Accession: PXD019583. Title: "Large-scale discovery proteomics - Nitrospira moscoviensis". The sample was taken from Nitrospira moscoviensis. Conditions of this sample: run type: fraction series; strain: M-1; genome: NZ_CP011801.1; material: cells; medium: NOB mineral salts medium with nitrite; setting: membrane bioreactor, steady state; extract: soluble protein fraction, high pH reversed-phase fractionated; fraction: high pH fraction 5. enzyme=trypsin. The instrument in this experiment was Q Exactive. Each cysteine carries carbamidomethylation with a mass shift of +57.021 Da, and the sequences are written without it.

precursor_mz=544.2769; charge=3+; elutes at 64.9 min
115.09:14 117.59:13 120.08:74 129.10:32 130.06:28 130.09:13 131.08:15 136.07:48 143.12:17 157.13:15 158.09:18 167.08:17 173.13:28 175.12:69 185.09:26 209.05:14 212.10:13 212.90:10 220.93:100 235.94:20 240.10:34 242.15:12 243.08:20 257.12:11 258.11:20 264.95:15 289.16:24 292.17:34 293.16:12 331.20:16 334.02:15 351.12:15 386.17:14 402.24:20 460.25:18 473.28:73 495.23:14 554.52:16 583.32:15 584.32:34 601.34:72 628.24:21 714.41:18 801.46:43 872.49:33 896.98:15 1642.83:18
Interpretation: EMEQQIASLQALNR, probability 99%
PTMs: none | Molecular formula: C67H115N21O24S | Share of listed intensity explained: 36% | Cleavages seen: 8 of 13 | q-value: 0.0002 | From protein: Uncharacterized protein (NITMOv2_2039, A0A0K2GBX7) | Residues: 47-60 | Neutral mass: 1629.809 Da | Order taken from the database: E1-I6
Fragment annotation:
m/z 175.12: y1
m/z 289.16: y2
m/z 402.24: y3
m/z 473.28: y4
m/z 601.34: y5
m/z 714.41: y6
m/z 801.46: y7
m/z 872.49: y8
m/z 158.09: y1-NH3
m/z 584.32: y5-NH3
m/z 243.08: b2-H2O
m/z 628.24: b5-H2O